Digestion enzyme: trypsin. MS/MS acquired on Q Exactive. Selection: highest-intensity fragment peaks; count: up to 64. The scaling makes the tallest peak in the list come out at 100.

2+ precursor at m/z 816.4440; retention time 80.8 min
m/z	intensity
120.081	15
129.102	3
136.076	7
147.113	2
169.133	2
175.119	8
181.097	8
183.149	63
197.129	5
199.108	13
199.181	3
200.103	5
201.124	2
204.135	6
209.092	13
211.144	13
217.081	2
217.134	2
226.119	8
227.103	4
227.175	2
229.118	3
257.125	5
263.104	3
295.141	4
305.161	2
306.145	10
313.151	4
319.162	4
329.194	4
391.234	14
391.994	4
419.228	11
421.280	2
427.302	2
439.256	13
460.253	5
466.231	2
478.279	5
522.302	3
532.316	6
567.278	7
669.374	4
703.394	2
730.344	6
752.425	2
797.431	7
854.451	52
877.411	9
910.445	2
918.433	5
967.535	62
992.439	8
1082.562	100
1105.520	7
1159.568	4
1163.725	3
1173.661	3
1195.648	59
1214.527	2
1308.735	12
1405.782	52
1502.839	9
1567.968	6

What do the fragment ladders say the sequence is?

With m/z 816.4440 and charge 2+, the precursor has a neutral mass of 1630.873 Da.

y series, C-terminal end first, starting from the mass of water plus a proton (19.018):
y1 175.119: +156.101 = R
y? 522.302: +347.183 = a gap, left open
y? 669.374: +147.072 = F
y? 797.431: +128.057 = Q
y? 854.451: +57.020 = G
y? 967.535: +113.084 = L/I
y? 1082.562: +115.027 = D
y? 1195.648: +113.086 = L/I
y? 1308.735: +113.087 = L/I
y? 1405.782: +97.047 = P
y? 1502.839: +97.057 = P
From the last y ion to the whole peptide (MH+): 129.04 = E

That gives EPPLLDLGQF[347.183 Da]R; these steps do not settle the rest. Any L could be I.

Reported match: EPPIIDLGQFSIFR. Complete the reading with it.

Gap 347.183 -> SIF (347.185)
The peptide's calculated mass is 1630.872 Da.

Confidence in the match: 99%
Marked peaks:
mz,ion
175.119,y1
522.302,y4
669.374,y5
797.431,y6
854.451,y7
967.535,y8
1082.562,y9
1195.648,y10
1308.735,y11
1405.782,y12
703.394,y12 2+
1502.839,y13
227.103,b2
305.161,y2-NH3
209.092,b2-H2O
306.145,b3-H2O
419.228,b4-H2O
532.316,b5-H2O
199.108,a2
183.149,internal PI-CO
199.181,internal II-CO
201.124,internal SI
211.144,internal PI
227.175,internal II
229.118,internal ID
421.280,internal PPII
439.256,internal PIID
120.081,F immonium